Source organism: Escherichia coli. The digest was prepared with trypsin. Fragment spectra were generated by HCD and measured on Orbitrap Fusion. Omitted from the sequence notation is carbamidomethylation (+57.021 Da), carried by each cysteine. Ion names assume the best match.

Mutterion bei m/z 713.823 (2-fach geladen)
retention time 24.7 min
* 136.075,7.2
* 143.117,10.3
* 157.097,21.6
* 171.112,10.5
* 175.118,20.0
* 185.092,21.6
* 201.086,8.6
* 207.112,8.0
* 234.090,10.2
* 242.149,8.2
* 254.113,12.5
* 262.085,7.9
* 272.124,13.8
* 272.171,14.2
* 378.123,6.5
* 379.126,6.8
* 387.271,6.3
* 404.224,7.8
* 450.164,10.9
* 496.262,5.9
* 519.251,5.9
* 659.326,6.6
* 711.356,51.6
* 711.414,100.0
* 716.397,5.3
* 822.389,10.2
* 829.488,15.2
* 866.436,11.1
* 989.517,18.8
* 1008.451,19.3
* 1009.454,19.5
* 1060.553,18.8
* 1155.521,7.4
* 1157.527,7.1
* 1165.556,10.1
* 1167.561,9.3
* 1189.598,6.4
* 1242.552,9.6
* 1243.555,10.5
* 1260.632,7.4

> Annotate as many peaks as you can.
| m/z | ion |
|---|---|
| 175.118 | y1 |
| 272.171 | y2 |
| 496.262 | y4 |
| 659.326 | y5 |
| 822.389 | y6 |
| 1008.451 | y8 |
| 1155.521 | y9 |
| 1242.552 | y10 |
| 185.092 | b2 |
| 272.124 | b3 |
| 254.113 | b3-H2O |
| 157.097 | a2 |
| 136.075 | Y immonium |
| 1009.454 | y8 13C |
| 1243.555 | y10 13C |

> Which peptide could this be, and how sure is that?
SPSFGEYYSHPR [firm, 99%]

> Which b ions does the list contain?
b2 and b3.